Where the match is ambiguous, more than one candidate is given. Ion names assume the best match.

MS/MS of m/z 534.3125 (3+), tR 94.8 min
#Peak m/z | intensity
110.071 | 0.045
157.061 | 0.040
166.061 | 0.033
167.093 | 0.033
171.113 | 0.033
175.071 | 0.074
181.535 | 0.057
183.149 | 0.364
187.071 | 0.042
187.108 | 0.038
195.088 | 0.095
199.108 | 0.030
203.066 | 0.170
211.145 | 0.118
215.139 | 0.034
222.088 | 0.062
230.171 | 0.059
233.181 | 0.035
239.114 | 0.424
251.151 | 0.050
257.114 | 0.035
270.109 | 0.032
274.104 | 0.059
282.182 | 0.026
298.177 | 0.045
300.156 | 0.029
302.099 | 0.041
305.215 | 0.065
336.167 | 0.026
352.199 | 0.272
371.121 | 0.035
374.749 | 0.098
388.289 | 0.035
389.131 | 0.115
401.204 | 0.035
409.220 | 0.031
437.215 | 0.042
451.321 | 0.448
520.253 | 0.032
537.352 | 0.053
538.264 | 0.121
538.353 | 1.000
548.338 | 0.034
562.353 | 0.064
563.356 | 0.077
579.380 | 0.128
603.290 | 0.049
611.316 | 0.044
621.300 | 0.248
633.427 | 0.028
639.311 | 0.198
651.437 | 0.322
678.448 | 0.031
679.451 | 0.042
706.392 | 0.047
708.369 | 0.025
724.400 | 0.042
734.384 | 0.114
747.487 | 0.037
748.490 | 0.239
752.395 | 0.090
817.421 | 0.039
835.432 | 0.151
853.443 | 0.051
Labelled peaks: 451.32 -> y1 +K[TMTpro] | 538.35 -> y2 +S | 651.44 -> y3 +L | 748.49 -> y4 +P | 374.75 -> y4++ | 239.11 -> b2 +TH | 352.20 -> b3 +L | 409.22 -> b4 +G | 538.26 -> b5 +E | 639.31 -> b6 +T | 752.40 -> b7 +L | 853.44 -> b8 +T | 633.43 -> y3-H2O | 520.25 -> b5-H2O | 621.30 -> b6-H2O | 734.38 -> b7-H2O | 835.43 -> b8-H2O | 611.32 -> a6 | 724.40 -> a7 | 171.11 -> internal LG | 183.15 -> internal PL-CO | 187.07 -> internal GE | 199.11 -> internal TP | 211.15 -> internal PL | 215.14 -> internal TL | 251.15 -> internal HL | 298.18 -> internal PLS | 300.16 -> internal LGE | 401.20 -> internal LGET | 437.22 -> internal HLGE | 110.07 -> H immonium | 305.22 -> intact tag
Candidate peptides:
  THLGETLTPLSK[TMTpro]: very high
Modified residues: a TMTpro tag on K12
Formula: C65[13C]7H122N16[15N]2O22
Precursor mass error: +0.0 ppm
Explained intensity: 74%
Cleavages seen: 10 of 11
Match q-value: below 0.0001
Species: Mus musculus
Order not fixed by the main ion series: T1-H2

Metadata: The sample under study is from Mus musculus. The sample: strain: Ts65Dn x B6C3F1 offspring; material: cerebral cortex synaptic fraction; extract: Triton-insoluble synaptic fraction. The protein sample was treated with trypsin for digestion. Analysis was carried out on Orbitrap Fusion.